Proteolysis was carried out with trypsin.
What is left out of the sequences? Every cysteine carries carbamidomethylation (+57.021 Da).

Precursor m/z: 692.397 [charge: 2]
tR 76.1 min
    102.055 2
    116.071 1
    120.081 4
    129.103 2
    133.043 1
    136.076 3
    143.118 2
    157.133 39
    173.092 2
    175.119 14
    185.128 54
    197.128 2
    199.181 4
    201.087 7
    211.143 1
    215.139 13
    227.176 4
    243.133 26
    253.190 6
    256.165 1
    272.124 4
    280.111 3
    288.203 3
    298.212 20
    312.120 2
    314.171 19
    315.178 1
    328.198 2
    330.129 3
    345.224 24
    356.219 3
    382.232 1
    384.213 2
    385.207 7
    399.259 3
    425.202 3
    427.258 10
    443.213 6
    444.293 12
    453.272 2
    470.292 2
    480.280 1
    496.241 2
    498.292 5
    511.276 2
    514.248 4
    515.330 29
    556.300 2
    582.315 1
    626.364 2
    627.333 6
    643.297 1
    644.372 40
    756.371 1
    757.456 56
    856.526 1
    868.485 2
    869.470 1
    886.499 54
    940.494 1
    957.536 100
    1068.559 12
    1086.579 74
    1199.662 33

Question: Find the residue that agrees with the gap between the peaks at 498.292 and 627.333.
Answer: The gap is 129.041, which matches glutamate (E), residue mass 129.043.

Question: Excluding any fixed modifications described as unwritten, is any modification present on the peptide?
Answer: No, there is none to report.

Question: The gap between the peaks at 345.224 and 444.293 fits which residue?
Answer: A gap of 99.069 fits valine (V), residue mass 99.068.

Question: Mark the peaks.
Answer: y1+ at 175.119 | y2+ at 288.203 | y3+ at 345.224 | y4+ at 444.293 | y5+ at 515.330 | y6+ at 644.372 | y7+ at 757.456 | y8+ at 886.499 | y9+ at 957.536 | y10+ at 1086.579 | y11+ at 1199.662 | b2+ at 185.128 | b3+ at 298.212 | b4+ at 427.258 | b5+ at 498.292 | b6+ at 627.333 | b9+ at 940.494 | y3-NH3+ at 328.198 | y6-H2O+ at 626.364 | y8-H2O+ at 868.485 | y10-H2O+ at 1068.559 | b5-H2O+ at 480.280 | a2+ at 157.133 | a4+ at 399.259 | EA-CO internal at 173.092 | LL-CO internal at 199.181 | EA internal at 201.087 | LE-CO internal at 215.139 | LL internal at 227.176 | LE internal at 243.133 | EAE-H2O internal at 312.120 | LEA internal at 314.171 | EAE internal at 330.129 | LLE internal at 356.219 | LEAE internal at 443.213 | E immonium at 102.055

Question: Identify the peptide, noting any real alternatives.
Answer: ALLEAELEAVGIR
Reliability: confident
Also possible: none found

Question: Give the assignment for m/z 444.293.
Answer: Peak at m/z 444.293, assigned y4+: the last 4 residues (VGIR), charge 1+.

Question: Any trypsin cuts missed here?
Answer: No site was missed.